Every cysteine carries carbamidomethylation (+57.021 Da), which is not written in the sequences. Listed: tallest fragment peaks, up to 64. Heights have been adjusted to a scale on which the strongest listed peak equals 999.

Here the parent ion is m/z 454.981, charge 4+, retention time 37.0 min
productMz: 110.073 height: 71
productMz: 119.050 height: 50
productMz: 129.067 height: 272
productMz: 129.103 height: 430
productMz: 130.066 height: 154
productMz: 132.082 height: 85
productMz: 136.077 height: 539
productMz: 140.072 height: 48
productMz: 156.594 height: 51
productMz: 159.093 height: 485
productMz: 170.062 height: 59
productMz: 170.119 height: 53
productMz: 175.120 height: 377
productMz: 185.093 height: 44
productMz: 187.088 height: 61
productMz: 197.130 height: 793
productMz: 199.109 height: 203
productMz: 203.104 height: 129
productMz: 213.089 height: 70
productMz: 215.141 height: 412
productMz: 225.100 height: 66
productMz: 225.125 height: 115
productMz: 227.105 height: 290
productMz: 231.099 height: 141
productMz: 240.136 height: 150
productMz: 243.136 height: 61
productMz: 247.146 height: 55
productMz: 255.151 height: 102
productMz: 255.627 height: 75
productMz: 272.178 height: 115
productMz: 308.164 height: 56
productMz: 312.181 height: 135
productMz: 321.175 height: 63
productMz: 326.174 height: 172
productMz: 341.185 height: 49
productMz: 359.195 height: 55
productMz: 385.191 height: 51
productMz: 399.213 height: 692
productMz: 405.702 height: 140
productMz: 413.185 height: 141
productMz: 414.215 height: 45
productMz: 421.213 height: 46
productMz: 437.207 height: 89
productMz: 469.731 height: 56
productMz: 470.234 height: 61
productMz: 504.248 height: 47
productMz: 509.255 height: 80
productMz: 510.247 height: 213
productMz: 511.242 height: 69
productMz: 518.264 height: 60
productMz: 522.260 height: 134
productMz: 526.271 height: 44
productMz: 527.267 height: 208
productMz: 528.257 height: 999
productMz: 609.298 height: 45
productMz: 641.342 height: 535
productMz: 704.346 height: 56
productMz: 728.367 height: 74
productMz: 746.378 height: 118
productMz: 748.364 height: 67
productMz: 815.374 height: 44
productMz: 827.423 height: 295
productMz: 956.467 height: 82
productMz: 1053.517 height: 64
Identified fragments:
* 110.073 = immonium H
* 136.077 = immonium Y
* 156.594 = y2^2
* 159.093 = immonium W
* 175.120 = y1
* 199.109 = internal PE-CO
* 203.104 = internal TE-CO
* 213.089 = internal TE-H2O
* 215.141 = a2
* 225.100 = internal SH
* 225.125 = b2-H2O
* 227.105 = internal PE
* 231.099 = internal TE
* 243.136 = b2
* 255.627 = y4-H2O^2
* 312.181 = y2
* 321.175 = y5^2
* 326.174 = b3-H2O
* 341.185 = internal TEK-H2O
* 359.195 = internal TEK
* 399.213 = y3
* 405.702 = y6-NH3^2
* 413.185 = internal PEW
* 414.215 = y6^2
* 421.213 = internal EKY
* 469.731 = y7-H2O^2
* 470.234 = y7-H2O^2 isotope
* 510.247 = y4-H2O
* 518.264 = y8-H2O^2
* 522.260 = internal TEKY
* 526.271 = internal PEWL
* 527.267 = y8^2
* 528.257 = y4
* 641.342 = y5
* 728.367 = y11-H2O^2
* 746.378 = b6-H2O
* 827.423 = y6
* 956.467 = y7
* 1053.517 = y8
Peptide: EITEKYPEWLQ[Deamidated]SHR
Chance of being right: 99%
Mods: deamidation on Q11
Elemental formula: C82H121N21O26
Calculated mass: 1815.8792 Da
Explained intensity: 71%
Bonds covered: 9 of 13
Protein: Peroxisomal biogenesis factor 19 (PEX19, P40855)
Precursor neutral mass: 1815.895 Da

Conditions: The sample comes from Homo sapiens. The proteins were cleaved with trypsin. Fragmentation was carried out by HCD.